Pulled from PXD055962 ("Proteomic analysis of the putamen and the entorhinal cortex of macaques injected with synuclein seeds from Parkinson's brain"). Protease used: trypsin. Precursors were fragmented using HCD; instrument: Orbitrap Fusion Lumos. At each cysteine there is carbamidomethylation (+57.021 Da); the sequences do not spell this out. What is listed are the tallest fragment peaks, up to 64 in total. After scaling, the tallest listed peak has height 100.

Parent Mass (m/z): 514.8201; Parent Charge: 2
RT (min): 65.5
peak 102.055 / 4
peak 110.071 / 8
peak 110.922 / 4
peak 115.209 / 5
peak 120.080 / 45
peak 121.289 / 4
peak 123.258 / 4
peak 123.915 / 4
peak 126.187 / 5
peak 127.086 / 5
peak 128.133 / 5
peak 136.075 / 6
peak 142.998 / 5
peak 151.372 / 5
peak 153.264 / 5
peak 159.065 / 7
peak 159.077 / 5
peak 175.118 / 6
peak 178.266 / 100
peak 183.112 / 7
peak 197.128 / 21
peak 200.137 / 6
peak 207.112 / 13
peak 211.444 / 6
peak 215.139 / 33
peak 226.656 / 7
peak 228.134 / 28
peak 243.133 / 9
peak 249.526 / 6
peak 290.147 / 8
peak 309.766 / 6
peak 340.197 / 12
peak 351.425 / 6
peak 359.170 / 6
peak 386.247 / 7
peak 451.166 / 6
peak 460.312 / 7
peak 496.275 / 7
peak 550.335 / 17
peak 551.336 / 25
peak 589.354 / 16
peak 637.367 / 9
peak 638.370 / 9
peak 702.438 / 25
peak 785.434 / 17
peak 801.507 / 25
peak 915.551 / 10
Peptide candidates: {"LNVLESLIK": "99%"}
PTMs: none
Formula: C47H85N11O14
Calculated monoisotopic mass: 1027.6277 Da
Share of listed intensity explained: 20%
Bonds covered: 5 of 8
Protein match: Dystonin (DST, A0A8I5R645)
Position in protein: 5055-5063
Precursor neutral mass: 1027.626 Da
Stretches of unproven order: S6-K9
Interpreted peaks:
| m/z | ion |
|---|---|
| 460.312 | y4 |
| 589.354 | y5 |
| 702.438 | y6 |
| 801.507 | y7 |
| 915.551 | y8 |
| 228.134 | b2 |
| 200.137 | a2 |
| 102.055 | immonium E |